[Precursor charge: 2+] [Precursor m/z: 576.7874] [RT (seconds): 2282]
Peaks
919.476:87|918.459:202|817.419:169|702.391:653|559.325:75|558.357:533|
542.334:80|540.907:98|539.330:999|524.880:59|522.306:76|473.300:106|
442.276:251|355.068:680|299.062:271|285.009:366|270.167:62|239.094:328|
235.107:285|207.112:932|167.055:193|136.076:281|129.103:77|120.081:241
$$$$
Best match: SFTDYPPLGR
Confidence in the match: 99%
Alternative assignments: -
Modifications: none
Formula: C53H77N13O16
Monoisotopic mass: 1151.5611 Da
Mass error: -0.8 ppm
Source protein: Elongation factor 1-alpha (AFUA_1G06390, Q4WJD2)
Residues: 447-456
Measured neutral mass: 1151.560 Da
Order not fixed by the main ion series: S1-F2, P7-R10
Assignments: 442.276 y4, 539.330 y5, 270.167 y5^2, 702.391 y6, 817.419 y7, 918.459 y8, 235.107 b2, 522.306 y5-NH3, 207.112 a2, 120.081 immonium F, 136.076 immonium Y

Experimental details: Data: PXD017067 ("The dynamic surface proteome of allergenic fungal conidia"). The peptides result from digestion with trypsin. The instrument in this experiment was Q Exactive.